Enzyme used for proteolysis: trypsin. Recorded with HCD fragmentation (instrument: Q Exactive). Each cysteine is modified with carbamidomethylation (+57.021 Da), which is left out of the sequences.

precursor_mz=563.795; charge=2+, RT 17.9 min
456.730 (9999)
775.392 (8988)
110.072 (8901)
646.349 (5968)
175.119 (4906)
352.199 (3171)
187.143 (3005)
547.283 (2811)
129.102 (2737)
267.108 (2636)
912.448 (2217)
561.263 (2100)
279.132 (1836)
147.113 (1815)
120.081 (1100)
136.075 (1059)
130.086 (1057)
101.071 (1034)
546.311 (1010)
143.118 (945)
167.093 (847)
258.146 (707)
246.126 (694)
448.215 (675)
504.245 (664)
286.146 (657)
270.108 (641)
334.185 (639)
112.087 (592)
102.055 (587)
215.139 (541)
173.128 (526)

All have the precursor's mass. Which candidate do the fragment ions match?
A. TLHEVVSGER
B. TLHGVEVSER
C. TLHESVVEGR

TLHEVVSGER, option A. Count of matched b and y ions: 9 for A, 6 for B and 7 for C.

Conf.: 99%
Annotated peaks: 102.055 -> immonium E, 110.072 -> immonium H, 112.087 -> immonium R-17, 175.119 -> y1, 187.143 -> a2, 215.139 -> b2, 267.108 -> HE internal, 334.185 -> b3-18, 352.199 -> b3, 448.215 -> y4, 456.730 -> y8^2, 547.283 -> y5, 646.349 -> y6, 775.392 -> y7, 912.448 -> y8